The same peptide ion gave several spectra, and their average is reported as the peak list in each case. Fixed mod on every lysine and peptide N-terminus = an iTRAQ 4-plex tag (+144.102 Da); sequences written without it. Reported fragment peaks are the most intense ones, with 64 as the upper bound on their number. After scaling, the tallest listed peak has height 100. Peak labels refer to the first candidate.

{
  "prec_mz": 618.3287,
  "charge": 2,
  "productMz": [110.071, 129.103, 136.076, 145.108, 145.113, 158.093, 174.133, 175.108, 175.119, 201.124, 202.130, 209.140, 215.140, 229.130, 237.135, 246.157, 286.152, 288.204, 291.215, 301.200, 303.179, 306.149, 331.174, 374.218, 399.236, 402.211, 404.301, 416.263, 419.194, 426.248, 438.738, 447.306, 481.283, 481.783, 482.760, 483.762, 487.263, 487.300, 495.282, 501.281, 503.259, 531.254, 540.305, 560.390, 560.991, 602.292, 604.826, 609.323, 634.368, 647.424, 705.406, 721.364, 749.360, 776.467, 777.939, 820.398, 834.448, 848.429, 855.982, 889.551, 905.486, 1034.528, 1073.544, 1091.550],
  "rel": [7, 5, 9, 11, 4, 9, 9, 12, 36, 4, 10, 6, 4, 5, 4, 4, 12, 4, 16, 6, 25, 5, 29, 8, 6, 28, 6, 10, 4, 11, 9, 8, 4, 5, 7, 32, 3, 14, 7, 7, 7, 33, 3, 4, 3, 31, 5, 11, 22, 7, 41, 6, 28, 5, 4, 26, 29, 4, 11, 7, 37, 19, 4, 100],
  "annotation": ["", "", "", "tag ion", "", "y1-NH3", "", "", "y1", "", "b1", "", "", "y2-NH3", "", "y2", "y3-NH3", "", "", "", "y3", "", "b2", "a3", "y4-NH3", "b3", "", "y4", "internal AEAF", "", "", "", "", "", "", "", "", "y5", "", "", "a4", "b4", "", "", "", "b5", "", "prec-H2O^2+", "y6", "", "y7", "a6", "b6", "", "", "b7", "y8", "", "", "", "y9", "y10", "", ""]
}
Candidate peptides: {"GEAEAFAIGAR": "very strong"}
Formula: C51[13C]3H86N15[15N]O17; Calculated monoisotopic mass: 1234.6428 Da; Explained intensity: 59%; Cleavages seen: 10 of 10; Order not shown by the fragments: none

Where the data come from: Derived from Plasmodium falciparum. Which fragmentation method? HCD.